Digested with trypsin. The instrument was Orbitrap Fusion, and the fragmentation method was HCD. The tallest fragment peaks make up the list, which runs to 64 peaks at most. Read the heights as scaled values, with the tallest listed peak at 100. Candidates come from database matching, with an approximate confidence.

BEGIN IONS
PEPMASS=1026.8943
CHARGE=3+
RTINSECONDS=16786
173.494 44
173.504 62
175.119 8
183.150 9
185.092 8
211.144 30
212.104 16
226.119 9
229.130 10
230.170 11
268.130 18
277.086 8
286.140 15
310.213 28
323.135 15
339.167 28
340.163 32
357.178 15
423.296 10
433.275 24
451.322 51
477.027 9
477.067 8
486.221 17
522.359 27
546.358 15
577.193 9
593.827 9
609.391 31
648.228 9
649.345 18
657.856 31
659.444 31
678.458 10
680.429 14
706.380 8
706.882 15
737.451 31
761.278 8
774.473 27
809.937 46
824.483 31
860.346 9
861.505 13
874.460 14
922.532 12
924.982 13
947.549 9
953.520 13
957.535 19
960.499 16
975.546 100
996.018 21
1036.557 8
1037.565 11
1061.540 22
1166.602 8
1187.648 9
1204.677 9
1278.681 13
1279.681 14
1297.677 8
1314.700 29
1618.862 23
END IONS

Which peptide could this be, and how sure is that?
1. (+304.21)-QLIDSNPNQPLVILEM(+15.99)ESGASAK(+304.21) (prob. 99%)

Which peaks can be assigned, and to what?
451.32 = y(1); 522.36 = y(2); 609.39 = y(3); 680.43 = y(4); 737.45 = y(5); 824.48 = y(6); 953.52 = y(7); 433.28 = b(1); 546.36 = b(2); 659.44 = b(3); 774.47 = b(4); 861.51 = b(5); 975.55 = b(6); 1314.70 = b(9); 1036.56 = y(8)-CH4SO; 957.54 = b(6)-H2O; 1297.68 = b(9)-NH3; 947.55 = a(6); 310.21 = internal PLV; 340.16 = internal PNQ; 423.30 = internal PLVI

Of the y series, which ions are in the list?
y1, y2, y3, y4, y5, y6 and y7.

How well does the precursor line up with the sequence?
That is an error of +1.5 ppm, since the calculated m/z is 1026.8927.

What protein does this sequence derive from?
Alanine--tRNA ligase, cytoplasmic (Aars1, Q8BGQ7), residues 847 to 869.

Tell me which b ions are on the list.
b1, b2, b3, b4, b5, b6 and b9.